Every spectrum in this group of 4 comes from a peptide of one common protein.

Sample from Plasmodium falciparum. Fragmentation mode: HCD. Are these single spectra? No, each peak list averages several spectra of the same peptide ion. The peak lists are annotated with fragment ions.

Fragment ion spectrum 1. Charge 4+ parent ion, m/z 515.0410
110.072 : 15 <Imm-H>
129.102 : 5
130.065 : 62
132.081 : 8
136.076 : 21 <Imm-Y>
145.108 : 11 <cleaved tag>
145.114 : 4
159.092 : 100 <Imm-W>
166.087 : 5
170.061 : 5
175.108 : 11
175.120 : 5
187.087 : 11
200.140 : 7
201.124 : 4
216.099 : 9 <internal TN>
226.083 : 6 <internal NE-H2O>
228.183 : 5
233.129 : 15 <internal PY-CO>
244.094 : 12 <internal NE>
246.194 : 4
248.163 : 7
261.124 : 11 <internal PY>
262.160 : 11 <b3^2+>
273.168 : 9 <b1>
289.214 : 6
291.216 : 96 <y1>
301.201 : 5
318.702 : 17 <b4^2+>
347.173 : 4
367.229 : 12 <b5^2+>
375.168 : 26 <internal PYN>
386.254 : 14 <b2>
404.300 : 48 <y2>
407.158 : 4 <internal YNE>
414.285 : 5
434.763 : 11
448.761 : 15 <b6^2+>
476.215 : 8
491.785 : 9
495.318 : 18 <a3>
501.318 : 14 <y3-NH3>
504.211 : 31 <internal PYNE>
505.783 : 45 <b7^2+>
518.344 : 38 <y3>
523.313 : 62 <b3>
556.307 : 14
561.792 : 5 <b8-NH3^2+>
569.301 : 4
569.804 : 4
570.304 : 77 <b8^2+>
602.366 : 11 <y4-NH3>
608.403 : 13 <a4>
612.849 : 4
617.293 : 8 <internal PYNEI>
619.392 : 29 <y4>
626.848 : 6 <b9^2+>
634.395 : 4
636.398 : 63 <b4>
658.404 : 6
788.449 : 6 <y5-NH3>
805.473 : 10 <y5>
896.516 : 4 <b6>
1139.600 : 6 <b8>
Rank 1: (itraq4)-QLHLPYNEIWTNIK(itraq4)
Match confidence: 99%
Alternative assignments: none

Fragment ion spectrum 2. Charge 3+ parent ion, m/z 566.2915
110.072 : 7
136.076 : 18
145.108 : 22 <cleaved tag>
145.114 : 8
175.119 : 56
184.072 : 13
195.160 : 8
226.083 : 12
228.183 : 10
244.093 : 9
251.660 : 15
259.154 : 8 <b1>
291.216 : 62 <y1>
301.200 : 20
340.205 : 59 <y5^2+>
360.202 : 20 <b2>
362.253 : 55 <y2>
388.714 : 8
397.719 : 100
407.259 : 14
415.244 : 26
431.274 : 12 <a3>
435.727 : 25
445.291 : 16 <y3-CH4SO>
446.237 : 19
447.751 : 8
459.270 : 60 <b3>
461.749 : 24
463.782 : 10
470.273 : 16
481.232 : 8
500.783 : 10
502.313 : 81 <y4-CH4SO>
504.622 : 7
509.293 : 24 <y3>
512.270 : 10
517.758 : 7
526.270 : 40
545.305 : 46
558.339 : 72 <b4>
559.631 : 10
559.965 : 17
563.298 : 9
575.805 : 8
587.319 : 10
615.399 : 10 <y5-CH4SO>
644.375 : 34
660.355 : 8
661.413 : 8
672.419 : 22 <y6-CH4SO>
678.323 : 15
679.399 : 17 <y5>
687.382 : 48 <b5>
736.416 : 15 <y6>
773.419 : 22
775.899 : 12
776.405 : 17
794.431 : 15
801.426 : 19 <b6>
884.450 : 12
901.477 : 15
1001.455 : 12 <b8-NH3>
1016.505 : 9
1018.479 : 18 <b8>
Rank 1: (itraq4)-NTVVENC(cam)GLGM(ox)AK(itraq4)
Match confidence: 99%
Alternative assignments: none

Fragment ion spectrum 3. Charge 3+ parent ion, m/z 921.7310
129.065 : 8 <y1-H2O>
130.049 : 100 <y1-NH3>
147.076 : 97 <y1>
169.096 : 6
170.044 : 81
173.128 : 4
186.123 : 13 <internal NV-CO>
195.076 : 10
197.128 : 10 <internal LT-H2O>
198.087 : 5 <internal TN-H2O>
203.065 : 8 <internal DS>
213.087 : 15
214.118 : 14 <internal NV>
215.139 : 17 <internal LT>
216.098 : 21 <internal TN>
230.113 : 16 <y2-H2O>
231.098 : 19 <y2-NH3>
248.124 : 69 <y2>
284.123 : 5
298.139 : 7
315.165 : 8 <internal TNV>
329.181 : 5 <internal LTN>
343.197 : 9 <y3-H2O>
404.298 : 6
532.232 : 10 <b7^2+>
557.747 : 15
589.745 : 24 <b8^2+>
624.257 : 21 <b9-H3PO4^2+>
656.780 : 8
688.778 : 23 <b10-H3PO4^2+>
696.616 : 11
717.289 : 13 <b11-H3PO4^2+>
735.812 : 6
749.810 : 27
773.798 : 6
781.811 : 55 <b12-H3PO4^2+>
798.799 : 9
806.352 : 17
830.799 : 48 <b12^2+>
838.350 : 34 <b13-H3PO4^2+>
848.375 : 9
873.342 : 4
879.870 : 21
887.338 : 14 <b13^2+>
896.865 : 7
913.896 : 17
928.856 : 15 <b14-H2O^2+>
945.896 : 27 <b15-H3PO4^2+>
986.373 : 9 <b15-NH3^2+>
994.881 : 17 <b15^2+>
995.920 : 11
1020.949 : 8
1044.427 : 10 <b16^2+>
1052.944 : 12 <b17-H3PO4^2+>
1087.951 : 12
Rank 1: (itraq4)-M(ox)RNEENEDS(ph)EGELTNVDSIITQ
Match confidence: 99%
Alternative assignments: none

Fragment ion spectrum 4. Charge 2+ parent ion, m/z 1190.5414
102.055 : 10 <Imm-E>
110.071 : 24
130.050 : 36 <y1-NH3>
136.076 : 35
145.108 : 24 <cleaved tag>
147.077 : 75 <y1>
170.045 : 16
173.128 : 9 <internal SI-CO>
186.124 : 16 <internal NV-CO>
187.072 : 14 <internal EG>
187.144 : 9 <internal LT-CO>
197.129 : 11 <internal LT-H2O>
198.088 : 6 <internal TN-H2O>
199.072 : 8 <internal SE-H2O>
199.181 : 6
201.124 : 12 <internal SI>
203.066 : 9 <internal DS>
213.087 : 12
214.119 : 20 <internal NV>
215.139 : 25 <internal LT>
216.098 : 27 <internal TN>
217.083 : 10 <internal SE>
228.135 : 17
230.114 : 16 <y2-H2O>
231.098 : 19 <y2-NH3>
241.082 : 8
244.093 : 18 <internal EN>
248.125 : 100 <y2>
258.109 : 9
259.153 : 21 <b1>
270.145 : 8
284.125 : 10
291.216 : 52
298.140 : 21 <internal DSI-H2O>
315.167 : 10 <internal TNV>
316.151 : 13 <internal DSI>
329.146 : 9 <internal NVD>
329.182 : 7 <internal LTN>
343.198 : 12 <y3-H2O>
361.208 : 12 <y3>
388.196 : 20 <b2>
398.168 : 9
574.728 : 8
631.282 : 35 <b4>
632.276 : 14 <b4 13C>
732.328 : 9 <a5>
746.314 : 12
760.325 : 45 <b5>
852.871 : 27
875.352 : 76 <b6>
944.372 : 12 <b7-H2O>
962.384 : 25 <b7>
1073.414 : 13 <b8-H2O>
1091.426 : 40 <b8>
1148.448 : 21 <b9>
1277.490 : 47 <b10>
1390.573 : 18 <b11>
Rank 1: (itraq4)-NEENEDSEGELTNVDSIITQ
Match confidence: 99%
Alternative assignments: none

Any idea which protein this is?
Chloroquine resistance transporter (CRT, Q8IBZ9).

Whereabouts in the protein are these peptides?
QLHLPYNEIWTNIK (271-284), NTVVENCGLGMAK (295-307), MRNEENEDSEGELTNVDSIITQ (403-424), NEENEDSEGELTNVDSIITQ (405-424).

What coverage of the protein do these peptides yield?
Together they cover 49 out of 424 residues (12%).